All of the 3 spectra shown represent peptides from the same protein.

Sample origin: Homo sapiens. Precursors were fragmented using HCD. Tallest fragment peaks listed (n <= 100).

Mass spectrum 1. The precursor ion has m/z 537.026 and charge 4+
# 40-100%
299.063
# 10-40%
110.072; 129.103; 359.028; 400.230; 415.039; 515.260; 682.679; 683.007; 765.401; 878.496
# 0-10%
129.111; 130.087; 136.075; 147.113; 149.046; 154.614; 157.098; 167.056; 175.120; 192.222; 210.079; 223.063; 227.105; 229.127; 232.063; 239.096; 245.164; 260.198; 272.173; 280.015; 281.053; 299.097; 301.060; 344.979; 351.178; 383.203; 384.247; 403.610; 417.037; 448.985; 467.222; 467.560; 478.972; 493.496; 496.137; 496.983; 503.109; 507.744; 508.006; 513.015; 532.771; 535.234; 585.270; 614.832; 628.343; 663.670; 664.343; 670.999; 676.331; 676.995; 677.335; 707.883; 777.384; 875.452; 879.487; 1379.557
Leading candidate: VGTDDKN[Deamidated]SVNHVIHIDQPR, probability 0.95
Labelled peaks:
y18+++ isotope	683.007
y6	765.401
y4	515.260
y18+++	682.679
y7	878.496
y3	400.230
imm. H	110.072
a2	129.103
y6++	383.203
y5	628.343
y17+++	663.670
parent-NH3++++	532.771
y10++	614.832
y12++	707.883
b2	157.098
internal-VNH	351.178
y1	175.120
y2	272.173

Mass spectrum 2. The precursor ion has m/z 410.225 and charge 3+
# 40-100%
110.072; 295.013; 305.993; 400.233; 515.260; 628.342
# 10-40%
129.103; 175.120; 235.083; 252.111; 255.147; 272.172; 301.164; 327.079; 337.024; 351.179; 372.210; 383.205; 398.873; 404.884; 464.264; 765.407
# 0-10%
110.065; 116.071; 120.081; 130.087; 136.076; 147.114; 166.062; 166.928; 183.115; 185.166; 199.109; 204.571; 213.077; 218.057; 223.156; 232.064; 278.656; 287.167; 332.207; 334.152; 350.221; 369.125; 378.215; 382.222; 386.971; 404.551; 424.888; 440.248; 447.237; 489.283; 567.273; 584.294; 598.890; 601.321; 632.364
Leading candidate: NHVIHIDQPR, probability 0.99
Labelled peaks:
imm. H	110.072
y4	515.260
y3	400.233
y5	628.342
b3	351.179
y6++	383.205
b2-NH3	235.083
b2	252.111
y2	272.172
y1	175.120
y9+++	372.210
y2-NH3	255.147
b4	464.264
y6	765.407
b5++	301.164
parent-NH3+++ isotope	404.884
y8++	489.283
b5	601.321
y3-H2O	382.222
parent-NH3+++	404.551
b4-NH3	447.237
b3-NH3	334.152
internal-HVI	350.221
b5-NH3	584.294

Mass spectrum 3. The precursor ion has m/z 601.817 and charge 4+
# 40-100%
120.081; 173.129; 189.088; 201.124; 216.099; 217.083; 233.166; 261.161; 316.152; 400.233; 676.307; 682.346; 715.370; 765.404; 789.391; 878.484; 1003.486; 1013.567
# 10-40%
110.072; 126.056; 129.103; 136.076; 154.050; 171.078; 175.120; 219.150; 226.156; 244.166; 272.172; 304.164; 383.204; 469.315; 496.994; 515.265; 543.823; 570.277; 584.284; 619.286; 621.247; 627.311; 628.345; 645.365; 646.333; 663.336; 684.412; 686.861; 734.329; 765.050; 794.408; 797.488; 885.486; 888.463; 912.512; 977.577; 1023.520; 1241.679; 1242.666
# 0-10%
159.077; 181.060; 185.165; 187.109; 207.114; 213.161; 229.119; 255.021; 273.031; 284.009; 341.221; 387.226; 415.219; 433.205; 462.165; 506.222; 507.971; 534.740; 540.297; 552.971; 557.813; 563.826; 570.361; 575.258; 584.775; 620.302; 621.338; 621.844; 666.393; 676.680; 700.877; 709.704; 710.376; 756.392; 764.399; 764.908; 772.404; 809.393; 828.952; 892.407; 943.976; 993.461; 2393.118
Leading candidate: LFVGTDDKNSVNHVIHIDQPR, probability 0.99
Labelled peaks:
a2	233.166
imm. F	120.081
y6	765.404
y7	878.484
b2	261.161
y19+++	715.370
y3	400.233
y18+++	682.346
y1	175.120
y4	515.265
y5	628.345
y6++	383.204
imm. H	110.072
internal-FVG	304.164
y17+++	663.336
y2	272.172
y13++	764.908
y14++	828.952
y13-NH3++	756.392
y20+++	764.399
y16++	943.976
y14+++	552.971
y9++	557.813

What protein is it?
Neprilysin (MME, P08473).

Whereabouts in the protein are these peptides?
LFVGTDDKNSVNHVIHIDQPR (203-223), VGTDDKNSVNHVIHIDQPR (205-223), NHVIHIDQPR (214-223).

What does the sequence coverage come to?
Covered residues: 21/750 (3%).